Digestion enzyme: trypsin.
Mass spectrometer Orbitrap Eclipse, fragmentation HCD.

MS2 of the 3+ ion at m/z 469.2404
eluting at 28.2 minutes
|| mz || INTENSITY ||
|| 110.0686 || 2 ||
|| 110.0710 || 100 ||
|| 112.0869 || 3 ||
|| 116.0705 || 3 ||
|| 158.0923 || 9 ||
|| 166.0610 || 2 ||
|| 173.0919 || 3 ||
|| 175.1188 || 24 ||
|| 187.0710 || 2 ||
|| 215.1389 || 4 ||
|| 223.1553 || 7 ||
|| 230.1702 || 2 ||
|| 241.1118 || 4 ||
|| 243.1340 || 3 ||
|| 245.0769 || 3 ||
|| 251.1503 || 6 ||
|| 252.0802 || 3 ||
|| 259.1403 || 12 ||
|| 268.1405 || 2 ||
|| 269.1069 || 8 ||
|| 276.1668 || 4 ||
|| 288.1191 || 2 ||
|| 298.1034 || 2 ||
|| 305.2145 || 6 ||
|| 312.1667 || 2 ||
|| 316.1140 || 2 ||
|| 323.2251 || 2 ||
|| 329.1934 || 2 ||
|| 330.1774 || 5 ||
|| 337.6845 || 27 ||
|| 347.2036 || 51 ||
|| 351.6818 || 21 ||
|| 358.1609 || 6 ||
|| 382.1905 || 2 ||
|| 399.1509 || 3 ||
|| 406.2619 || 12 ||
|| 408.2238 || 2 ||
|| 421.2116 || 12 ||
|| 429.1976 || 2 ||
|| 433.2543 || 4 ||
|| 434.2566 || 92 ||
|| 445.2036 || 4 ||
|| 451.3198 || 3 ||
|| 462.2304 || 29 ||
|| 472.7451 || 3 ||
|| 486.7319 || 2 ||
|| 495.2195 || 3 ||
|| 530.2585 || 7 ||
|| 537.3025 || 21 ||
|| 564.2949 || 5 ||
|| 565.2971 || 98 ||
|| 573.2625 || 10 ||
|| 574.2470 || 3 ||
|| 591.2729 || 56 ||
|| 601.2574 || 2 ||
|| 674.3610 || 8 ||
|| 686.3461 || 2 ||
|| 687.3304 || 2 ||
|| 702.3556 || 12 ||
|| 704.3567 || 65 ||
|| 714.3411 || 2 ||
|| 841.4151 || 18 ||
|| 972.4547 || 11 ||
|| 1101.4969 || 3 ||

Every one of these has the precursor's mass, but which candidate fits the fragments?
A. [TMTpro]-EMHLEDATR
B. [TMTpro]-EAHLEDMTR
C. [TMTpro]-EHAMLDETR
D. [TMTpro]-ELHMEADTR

The answer is A. Matches (b and y ions) = 17 for A, 5 for B, 5 for C and 9 for D.

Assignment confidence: near certain, 99%
Peak identities: imm H (110.07); b2 (565.30); b1 (434.26); y6 (704.36); y5 (591.27); y3 (347.20); y4 (462.23); y1 (175.12); b3 2+ (351.68); a2 (537.30); y7 (841.42); b3 (702.36); y7 2+ (421.21); a1 (406.26); y2-NH3 (259.14); y8 (972.45); y5-H2O (573.26); y1-NH3 (158.09); int. MH (269.11); a3 (674.36); b6 2+ (530.26); int. HL-CO (223.16); int. LED (358.16); int. HL (251.15); cleaved tag (305.21); y3-NH3 (330.18); int. MH-CO (241.11); y2 (276.17); y4-NH3 (445.20); int. LE-CO (215.14); b5 2+ (472.75); int. LE (243.13); int. HLED (495.22); int. ED (245.08); y5-NH3 (574.25); imm R-NH3 (112.09); int. AT (173.09); int. MHL (382.19); b4 2+ (408.22); y3-H2O (329.19); y6-NH3 (687.33); int. EDA (316.11); y8 2+ (486.73); int. LEDA (429.20); int. DA (187.07); y6-H2O (686.35); int. DAT (288.12); int. EDA-H2O (298.10)